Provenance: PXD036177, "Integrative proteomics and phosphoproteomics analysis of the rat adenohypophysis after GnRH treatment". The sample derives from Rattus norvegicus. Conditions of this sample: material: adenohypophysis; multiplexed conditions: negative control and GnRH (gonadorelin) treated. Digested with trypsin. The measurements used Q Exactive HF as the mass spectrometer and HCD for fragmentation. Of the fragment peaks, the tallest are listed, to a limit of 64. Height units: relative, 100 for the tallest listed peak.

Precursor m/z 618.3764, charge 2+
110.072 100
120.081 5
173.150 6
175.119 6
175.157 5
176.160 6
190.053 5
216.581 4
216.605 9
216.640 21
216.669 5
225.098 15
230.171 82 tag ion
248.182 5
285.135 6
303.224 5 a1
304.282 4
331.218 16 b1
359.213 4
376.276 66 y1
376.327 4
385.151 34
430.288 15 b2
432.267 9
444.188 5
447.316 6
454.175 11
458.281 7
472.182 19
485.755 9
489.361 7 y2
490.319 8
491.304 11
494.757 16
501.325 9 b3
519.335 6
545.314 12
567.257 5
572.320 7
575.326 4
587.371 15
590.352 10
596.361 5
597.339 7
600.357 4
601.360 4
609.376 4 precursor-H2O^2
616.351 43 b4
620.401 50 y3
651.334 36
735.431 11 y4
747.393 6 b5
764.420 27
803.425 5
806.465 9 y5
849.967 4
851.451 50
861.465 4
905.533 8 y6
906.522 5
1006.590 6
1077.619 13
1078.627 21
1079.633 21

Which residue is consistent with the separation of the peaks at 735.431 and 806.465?
Peak-to-peak difference 71.034; matches alanine (A), residue mass 71.037.

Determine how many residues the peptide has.
Number of residues: 7.

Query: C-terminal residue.
Lysine [K].

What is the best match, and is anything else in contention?
[+229.1629]-TVAN[+0.9840]MIK[+229.1629]
Estimated confidence: very strong

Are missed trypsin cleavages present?
Zero missed sites.

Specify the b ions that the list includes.
b1, b2, b3, b4 and b5.

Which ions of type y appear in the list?
y1, y2, y3, y4, y5 and y6.